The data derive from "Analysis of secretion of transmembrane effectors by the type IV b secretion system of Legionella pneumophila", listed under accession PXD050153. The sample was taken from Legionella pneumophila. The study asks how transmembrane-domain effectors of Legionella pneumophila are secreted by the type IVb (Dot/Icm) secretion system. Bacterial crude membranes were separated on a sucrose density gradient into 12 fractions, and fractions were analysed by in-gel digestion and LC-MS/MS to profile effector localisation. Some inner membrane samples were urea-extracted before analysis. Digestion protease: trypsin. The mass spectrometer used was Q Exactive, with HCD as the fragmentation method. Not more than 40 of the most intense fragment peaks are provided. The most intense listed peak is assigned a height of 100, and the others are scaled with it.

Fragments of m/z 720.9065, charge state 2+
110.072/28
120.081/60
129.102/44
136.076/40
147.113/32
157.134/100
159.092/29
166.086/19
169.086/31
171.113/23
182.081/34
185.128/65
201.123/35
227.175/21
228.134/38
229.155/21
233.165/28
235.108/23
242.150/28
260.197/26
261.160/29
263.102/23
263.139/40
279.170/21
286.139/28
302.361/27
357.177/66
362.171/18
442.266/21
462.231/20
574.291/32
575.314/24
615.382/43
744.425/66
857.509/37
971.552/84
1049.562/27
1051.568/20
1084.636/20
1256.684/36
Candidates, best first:
1. ALGDINLEGQAVIK | confident, 99%
Modified residues: none
Neutral mass: 1439.798 Da
Assigned peaks:
110.072/28 = none
120.081/60 = none
129.102/44 = y1-H2O
136.076/40 = none
147.113/32 = y1
157.134/100 = a2
159.092/29 = none
166.086/19 = none
169.086/31 = none
171.113/23 = int(LG)
182.081/34 = none
185.128/65 = b2
201.123/35 = none
227.175/21 = none
228.134/38 = int(IN)
229.155/21 = none
233.165/28 = none
235.108/23 = none
242.150/28 = b3
260.197/26 = y2
261.160/29 = none
263.102/23 = none
263.139/40 = none
279.170/21 = none
286.139/28 = int(LGD)
302.361/27 = none
357.177/66 = b4
362.171/18 = none
442.266/21 = none
462.231/20 = none
574.291/32 = none
575.314/24 = none
615.382/43 = y6
744.425/66 = y7
857.509/37 = y8
971.552/84 = y9
1049.562/27 = none
1051.568/20 = none
1084.636/20 = y10
1256.684/36 = y12